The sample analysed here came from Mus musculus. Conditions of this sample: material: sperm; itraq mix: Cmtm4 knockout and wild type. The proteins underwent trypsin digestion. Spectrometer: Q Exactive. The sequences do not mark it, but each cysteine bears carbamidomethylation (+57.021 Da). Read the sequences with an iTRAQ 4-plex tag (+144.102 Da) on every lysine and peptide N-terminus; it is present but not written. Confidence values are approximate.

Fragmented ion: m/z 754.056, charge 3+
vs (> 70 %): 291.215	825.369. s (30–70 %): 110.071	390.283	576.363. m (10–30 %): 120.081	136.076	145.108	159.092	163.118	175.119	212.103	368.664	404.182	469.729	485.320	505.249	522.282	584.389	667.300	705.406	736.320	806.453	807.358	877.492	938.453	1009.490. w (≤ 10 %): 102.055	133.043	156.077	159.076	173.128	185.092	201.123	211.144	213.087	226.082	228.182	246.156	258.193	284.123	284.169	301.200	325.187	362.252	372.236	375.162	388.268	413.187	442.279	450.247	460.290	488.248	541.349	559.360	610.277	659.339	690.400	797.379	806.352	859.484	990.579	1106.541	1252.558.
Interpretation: TFGCGSAIASSSLATEWVK [99%]
Calculated mass: 2259.1449 Da
Cleavages seen: 14 of 18
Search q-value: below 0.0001
Source protein: Iron-sulfur cluster assembly enzyme ISCU (Iscu, Q9D7P6)
Protein's organism: Mus musculus
Measured neutral mass: 2259.146 Da
Residues the ladder does not order: F2-G3, S6-A7
Fragment annotation: 102.055 (E immonium); 120.081 (F immonium); 133.043 (C(cam) immonium); 145.108 (intact tag); 159.076 (int(SA)); 159.092 (W immonium); 173.128 (int(SL-CO)); 201.123 (int(SL)); 246.156 (b1); 291.215 (y1); 390.283 (y2); 450.247 (b3); 576.363 (y3); 610.277 (b4); 667.300 (b5); 705.406 (y4); 736.320 (b6-H2O); 797.379 (a7); 806.453 (y5); 807.358 (b7-H2O); 825.369 (b7); 859.484 (y6-H2O); 877.492 (y6); 938.453 (b8); 990.579 (y7); 1009.490 (b9)